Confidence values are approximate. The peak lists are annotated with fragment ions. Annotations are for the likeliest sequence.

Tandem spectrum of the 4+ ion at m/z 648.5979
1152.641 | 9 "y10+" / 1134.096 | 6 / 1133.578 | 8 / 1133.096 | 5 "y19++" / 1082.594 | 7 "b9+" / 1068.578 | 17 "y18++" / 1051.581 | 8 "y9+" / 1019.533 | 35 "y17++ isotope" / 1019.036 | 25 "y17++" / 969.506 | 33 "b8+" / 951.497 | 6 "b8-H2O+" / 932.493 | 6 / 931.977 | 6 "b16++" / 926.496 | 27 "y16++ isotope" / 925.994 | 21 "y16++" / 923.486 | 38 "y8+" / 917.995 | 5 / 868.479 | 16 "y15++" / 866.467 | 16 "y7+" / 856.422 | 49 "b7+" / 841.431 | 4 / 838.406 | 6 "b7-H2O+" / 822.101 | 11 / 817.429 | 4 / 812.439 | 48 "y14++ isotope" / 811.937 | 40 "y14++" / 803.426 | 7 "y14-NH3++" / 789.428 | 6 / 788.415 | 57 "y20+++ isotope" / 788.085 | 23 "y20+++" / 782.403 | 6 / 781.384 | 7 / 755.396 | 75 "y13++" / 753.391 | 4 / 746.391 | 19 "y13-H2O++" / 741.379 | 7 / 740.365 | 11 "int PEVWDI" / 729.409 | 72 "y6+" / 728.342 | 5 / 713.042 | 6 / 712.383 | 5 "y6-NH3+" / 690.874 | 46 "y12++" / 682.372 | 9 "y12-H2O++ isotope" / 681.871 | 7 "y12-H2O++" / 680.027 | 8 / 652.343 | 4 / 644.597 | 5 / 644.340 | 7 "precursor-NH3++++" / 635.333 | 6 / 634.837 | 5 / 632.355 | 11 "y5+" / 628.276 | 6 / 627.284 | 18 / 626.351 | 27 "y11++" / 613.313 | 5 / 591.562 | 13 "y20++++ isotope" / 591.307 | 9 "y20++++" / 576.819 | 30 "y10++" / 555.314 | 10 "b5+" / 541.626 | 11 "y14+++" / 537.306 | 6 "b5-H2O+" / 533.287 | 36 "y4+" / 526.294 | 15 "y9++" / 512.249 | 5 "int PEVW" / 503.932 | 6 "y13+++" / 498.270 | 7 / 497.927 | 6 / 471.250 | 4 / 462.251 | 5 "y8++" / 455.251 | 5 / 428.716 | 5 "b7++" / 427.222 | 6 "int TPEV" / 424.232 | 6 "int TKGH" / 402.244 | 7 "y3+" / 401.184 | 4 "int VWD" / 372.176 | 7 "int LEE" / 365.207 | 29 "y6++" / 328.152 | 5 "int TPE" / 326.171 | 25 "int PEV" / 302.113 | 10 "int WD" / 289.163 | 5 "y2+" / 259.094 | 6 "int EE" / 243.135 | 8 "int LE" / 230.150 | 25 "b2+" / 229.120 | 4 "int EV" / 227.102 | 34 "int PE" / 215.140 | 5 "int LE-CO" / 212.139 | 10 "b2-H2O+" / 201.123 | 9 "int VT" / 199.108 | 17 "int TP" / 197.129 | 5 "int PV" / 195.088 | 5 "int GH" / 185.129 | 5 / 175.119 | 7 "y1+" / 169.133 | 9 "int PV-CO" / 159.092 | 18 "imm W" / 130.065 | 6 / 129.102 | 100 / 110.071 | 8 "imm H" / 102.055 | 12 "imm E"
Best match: KTPEVWDILEEVTKGHPVMLNR
Confidence: 0.99
PTMs: none | Mass error: +1.8 ppm | Bonds covered: 20 of 21 | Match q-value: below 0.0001 | Source protein: DNA-directed RNA polymerase subunit beta' (rpoC, B2UQY1) | Position in protein: 408-429 | Protein's organism: Akkermansia muciniphila | Order taken from the database: K1-T2

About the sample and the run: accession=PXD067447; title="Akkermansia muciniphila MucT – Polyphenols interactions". The sample originates from Akkermansia muciniphila ATCC BAA-835. Sample conditions: strain: MucT (ATCC BAA-835); material: cells; medium: basal medium; treatment: vehicle control; time: 21 h. The proteins had been digested by trypsin. Spectra from Orbitrap Exploris 480, fragmentation method HCD.